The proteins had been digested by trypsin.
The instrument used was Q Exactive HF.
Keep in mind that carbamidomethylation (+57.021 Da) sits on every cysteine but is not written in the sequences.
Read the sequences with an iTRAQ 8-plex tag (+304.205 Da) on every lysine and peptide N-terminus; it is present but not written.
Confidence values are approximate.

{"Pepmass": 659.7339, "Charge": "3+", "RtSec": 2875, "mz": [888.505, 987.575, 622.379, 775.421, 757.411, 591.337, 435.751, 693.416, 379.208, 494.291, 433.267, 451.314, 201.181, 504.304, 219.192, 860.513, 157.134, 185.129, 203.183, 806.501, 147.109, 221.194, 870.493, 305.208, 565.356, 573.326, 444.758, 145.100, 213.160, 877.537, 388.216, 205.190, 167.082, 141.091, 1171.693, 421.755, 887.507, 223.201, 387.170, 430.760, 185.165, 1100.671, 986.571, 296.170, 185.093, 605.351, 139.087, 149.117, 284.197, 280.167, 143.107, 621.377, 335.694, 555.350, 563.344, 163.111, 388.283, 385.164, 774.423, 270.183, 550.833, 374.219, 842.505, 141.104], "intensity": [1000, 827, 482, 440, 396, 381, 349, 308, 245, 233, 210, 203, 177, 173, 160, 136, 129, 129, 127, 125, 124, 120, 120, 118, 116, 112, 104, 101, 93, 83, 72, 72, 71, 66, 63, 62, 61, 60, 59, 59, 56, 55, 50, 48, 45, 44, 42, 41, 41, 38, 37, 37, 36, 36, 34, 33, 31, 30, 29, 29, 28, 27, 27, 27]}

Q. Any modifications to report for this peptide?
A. No reportable modification.

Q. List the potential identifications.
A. QASPSIVIALAGNK
Probability: 0.99

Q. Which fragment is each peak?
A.
ion	m/z
internal-IA-CO	157.134
internal-SP-H2O	167.082
internal-SP	185.093
internal-IA	185.129
internal-IV-CO	185.165
internal-IV	213.160
internal-VIA	284.197
y6-NH3++	430.760
b1	433.267
y1	451.314
b2	504.304
a3	563.344
y2	565.356
b3-H2O	573.326
b3	591.337
y3-NH3	605.351
y3	622.379
y4	693.416
b5-H2O	757.411
b5	775.421
y5	806.501
y6-NH3	860.513
b6-H2O	870.493
y6	877.537
b6	888.505
b7	987.575
b9	1171.693

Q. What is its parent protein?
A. small monomeric GTPase (A0A8C2N907), residues 224 to 237; it is shared, with other genes numbering 1.